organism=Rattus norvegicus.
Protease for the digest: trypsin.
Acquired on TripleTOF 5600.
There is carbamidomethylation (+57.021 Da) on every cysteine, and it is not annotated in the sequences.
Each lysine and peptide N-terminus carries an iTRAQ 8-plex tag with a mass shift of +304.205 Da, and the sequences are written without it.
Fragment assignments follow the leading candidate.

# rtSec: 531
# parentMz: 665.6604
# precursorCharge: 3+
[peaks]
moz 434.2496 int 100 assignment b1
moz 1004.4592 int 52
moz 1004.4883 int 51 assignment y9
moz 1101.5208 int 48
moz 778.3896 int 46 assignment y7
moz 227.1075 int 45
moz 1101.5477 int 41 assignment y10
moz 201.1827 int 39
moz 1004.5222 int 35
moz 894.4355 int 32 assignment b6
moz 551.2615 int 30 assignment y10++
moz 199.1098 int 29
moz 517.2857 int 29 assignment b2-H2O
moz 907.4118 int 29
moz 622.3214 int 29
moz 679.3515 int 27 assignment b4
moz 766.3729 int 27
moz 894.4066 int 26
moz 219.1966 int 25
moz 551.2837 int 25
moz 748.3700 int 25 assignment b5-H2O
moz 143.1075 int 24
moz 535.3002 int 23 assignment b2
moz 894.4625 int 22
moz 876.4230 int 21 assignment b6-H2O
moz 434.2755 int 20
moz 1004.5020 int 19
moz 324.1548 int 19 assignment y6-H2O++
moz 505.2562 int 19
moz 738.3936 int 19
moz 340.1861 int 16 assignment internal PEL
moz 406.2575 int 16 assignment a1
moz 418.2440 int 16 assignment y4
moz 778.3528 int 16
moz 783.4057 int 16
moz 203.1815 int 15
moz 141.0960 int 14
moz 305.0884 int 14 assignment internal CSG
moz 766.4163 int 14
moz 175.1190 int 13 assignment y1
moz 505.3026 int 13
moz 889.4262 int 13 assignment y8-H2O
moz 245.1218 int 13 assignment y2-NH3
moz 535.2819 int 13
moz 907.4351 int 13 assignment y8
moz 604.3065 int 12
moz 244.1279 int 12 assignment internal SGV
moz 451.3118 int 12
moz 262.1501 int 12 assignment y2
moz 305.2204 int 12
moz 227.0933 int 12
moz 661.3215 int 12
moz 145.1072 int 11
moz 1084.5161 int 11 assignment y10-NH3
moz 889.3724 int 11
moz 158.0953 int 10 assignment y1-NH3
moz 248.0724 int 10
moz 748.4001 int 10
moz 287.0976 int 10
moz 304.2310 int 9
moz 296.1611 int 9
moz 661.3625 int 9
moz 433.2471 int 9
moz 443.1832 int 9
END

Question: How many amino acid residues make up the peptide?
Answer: The peptide has 16 residues.

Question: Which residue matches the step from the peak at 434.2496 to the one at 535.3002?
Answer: Measured gap 101.0506 versus residue mass 101.0477: a match to threonine (T).

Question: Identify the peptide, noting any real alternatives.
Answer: ETSGSQPPELCSGVSR
Conf.: 0.99
Other candidates: none in contention

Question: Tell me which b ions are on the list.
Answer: b1, b2, b4 and b6.